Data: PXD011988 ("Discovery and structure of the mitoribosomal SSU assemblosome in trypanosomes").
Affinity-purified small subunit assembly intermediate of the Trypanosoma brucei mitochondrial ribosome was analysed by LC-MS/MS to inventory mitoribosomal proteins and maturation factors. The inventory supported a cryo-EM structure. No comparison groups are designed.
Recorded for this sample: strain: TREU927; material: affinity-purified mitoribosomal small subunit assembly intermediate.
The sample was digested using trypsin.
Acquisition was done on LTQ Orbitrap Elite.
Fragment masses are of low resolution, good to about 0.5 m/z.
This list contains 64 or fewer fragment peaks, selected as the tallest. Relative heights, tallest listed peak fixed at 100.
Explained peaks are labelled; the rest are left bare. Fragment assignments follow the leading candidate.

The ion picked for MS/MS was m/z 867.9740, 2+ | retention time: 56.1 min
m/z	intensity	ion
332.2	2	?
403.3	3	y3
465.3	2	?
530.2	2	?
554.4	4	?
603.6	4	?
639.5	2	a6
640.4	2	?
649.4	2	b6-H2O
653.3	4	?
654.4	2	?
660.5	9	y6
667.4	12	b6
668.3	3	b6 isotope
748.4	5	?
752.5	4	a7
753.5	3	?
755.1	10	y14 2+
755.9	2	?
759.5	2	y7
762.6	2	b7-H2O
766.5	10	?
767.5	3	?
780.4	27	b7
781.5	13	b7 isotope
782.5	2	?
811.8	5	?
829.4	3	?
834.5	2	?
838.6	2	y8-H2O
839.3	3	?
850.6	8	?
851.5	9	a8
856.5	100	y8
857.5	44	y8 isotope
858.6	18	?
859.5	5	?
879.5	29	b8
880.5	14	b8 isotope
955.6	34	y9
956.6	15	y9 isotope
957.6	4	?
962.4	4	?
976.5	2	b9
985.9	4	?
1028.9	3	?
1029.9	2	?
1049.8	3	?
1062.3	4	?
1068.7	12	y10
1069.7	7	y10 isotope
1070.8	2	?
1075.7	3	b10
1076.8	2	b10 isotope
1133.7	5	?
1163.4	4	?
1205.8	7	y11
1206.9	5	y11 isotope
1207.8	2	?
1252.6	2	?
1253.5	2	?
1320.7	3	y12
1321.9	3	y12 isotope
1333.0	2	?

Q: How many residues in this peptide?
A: Its length is 16 residues.

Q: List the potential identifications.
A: ILGMDHLVPVGSLPMR
Conf.: 0.99
Other possibilities: nothing close

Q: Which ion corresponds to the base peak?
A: You are looking at y8 at m/z 856.5, which corresponds to the last 8 residues (PVGSLPMR), charge 1+.

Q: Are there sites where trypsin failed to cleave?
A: No.

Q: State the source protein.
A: tRNA pseudouridine synthase A, putative (Tb10.70.0780, Q38AZ7), residues 434 to 449.

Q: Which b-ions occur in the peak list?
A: b6, b7, b8, b9 and b10.